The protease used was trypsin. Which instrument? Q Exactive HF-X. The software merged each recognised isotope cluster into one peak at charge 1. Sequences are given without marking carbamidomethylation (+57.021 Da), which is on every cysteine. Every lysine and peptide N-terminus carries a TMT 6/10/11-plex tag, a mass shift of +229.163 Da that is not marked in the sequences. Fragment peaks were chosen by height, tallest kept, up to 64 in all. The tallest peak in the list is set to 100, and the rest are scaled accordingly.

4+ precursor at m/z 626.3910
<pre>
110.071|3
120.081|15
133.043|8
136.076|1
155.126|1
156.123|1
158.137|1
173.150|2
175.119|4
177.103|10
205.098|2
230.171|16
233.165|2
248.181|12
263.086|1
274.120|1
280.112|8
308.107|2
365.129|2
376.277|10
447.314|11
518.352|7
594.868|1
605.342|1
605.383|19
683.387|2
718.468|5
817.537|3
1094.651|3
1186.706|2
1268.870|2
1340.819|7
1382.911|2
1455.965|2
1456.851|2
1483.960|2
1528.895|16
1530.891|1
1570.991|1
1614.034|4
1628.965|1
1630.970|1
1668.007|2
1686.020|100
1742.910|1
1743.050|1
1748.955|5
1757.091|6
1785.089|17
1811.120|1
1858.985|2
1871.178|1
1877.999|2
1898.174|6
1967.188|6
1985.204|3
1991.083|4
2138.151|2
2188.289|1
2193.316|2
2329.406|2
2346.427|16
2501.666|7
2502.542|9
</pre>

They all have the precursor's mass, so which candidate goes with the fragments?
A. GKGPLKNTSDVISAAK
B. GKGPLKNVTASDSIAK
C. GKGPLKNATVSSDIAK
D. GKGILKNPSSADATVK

A, i.e. GKGPLKNTSDVISAAK. Series b and y, matched ions: 14 for A, 4 for B, 4 for C and 1 for D.

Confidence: near certain, 99%
Identified fragments: b10 1686.020, y4 605.383, b11 1785.089, cleaved tag 230.171, y2 447.314, y1 376.277, prec 2502.542, y3 518.352, a11 1757.091, b13-H2O 1967.188, b12 1898.174, y5 718.468, y6 817.537, b13 1985.204, b8 1483.960, b7 1382.911, b6 1268.870, a8 1455.965, b10-H2O 1668.007, b9 1570.991